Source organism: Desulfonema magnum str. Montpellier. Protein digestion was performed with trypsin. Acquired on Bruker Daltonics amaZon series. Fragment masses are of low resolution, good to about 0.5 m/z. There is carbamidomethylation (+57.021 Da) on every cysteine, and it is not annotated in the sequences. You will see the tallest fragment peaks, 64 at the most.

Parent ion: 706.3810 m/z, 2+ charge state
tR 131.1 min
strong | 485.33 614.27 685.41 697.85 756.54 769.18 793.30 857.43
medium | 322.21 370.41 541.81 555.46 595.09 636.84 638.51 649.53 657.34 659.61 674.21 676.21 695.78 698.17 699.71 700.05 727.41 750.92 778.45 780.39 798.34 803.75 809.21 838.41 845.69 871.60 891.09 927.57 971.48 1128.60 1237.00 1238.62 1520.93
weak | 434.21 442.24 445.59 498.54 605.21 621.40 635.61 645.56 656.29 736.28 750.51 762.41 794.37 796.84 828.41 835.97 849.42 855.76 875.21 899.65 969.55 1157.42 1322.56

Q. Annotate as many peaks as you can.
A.
- 322.21: y2
- 485.33: y3
- 614.27: y4
- 685.41: y5
- 756.54: y6
- 857.43: y7
- 1128.60: y10
- 621.40: y11 2+
- 657.34: y12 2+
- 442.24: b5
- 555.46: b6
- 656.29: b7
- 727.41: b8
- 798.34: b9
- 927.57: b10
- 780.39: b9-H2O
- 697.85: p-H2O 2+

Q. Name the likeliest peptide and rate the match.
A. {"VALSALTAAEYFR": "confident"}

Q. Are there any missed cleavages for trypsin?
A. Missed cleavages: none.

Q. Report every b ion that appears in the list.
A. b5, b6, b7, b8, b9 and b10.

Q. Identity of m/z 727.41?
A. The identity of the m/z 727.41 peak is b8: the first 8 residues (VALSALTA), charge 1+.